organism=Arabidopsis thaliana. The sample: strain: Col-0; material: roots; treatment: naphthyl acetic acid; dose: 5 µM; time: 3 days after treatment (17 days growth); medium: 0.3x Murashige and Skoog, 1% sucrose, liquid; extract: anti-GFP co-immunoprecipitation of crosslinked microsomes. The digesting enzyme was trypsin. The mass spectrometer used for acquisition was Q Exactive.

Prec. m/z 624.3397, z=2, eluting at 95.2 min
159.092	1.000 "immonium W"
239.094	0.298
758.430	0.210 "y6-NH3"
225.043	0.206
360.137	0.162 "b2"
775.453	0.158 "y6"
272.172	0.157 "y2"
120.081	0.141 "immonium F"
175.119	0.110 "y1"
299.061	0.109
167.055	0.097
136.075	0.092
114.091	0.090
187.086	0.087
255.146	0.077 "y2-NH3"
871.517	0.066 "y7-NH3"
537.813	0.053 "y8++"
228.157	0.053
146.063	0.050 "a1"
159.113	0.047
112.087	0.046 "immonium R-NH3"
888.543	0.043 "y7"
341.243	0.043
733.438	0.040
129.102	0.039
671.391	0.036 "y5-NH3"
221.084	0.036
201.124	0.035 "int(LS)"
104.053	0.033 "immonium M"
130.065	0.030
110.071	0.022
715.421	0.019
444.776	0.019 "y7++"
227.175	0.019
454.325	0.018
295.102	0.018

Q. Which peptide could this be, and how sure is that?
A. [Acetyl]-MWLSFLRPR - 99%

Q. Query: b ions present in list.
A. b2.